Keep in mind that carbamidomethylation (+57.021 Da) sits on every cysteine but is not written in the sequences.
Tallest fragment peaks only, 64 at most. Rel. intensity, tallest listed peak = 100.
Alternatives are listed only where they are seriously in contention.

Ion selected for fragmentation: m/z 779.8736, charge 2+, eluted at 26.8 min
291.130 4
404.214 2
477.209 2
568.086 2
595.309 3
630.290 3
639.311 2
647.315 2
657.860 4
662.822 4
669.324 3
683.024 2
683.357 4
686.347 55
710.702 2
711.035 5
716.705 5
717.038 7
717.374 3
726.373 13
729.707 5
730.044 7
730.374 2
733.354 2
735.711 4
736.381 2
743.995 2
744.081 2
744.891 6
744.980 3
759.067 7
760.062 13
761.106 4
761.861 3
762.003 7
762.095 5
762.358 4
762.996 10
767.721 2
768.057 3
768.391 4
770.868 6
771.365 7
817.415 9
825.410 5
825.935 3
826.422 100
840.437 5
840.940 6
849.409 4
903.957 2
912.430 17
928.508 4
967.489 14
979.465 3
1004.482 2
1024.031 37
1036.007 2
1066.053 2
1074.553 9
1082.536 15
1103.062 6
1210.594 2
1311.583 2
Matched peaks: {"y5": 595.309, "y8": 912.430, "y10": 1082.536, "y11": 1210.594, "y12^2": 662.822, "b4": 477.209, "b6": 647.315, "b12": 1311.583, "b6-NH3": 630.290, "precursor-H2O^2": 770.868, "precursor-NH3^2": 771.365}
Likeliest peptide: FSNQGLSTEEAFTK
How sure: highly likely
Modified residues: none; Molecular formula: C68H103N17O25; Calculated mass: 1557.7311 Da; Precursor error: +1.0 ppm; Intensity explained: 13%; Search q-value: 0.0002; Source protein: Glutamine--fructose-6-phosphate aminotransferase [isomerizing] (glmS, P64227); Organism: Staphylococcus aureus; Measured neutral mass: 1557.733 Da; Peptide ends: one end was not made by the enzyme

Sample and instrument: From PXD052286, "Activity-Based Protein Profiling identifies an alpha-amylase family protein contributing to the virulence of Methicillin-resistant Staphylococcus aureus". Species of origin: Staphylococcus aureus. Conditions of this sample: strain: USA300 JE2; material: cells; medium: tryptic soy agar with 100 mM MgCl2; time: 24 h growth; extract: streptavidin enrichment of probe-labelled proteins. The protease here was trypsin. Which instrument and fragmentation? LTQ Orbitrap and CID.